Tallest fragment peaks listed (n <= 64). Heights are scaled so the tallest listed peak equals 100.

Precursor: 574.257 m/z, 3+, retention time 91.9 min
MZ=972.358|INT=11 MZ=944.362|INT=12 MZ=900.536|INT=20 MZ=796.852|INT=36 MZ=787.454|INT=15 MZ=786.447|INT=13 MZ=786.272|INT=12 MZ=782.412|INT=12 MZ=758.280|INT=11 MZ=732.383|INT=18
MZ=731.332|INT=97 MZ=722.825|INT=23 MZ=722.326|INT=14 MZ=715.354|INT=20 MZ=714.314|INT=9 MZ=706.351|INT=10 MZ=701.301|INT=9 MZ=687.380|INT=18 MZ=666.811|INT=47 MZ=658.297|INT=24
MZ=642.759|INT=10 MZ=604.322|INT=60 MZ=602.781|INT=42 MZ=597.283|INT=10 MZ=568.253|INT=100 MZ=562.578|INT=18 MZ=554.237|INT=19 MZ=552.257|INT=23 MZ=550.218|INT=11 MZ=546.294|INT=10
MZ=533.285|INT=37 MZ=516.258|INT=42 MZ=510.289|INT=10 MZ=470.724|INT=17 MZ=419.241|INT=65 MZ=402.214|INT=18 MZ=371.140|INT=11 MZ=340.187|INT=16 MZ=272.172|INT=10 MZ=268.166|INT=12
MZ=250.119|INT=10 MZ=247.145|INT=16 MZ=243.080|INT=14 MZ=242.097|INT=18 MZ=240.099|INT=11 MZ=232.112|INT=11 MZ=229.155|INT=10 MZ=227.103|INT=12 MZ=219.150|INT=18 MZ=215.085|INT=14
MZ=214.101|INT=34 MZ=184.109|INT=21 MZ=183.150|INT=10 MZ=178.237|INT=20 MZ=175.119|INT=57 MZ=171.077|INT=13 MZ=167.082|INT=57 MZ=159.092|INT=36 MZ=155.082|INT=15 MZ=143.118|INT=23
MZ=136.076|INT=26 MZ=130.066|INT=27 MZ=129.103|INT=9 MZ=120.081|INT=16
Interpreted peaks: nothing assigned
Possible peptides: no confident match

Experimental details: Source species: Homo sapiens. Disc explants cultured 7 days in hypoxia with Arg6/Lys4 SILAC medium; pulverised, GuHCl extraction, ethanol precipitation, TCEP/iodoacetamide, Trypsin/LysC digestion; nanoLC C18 50 cm, Orbitrap Fusion Lumos positive DDA HCD. The sample: material: annulus fibrosus; clinical group: adolescent idiopathic scoliosis (young, non-degenerated); treatment: ex vivo explant culture with heavy arginine and lysine in hypoxia (1% oxygen); time: 7 days; medium: arginine- and lysine-free alpha-MEM with 10% dialysed FBS, Arg6 and Lys4. Proteolysis: trypsin. Precursors were fragmented using HCD; instrument: Orbitrap Fusion Lumos.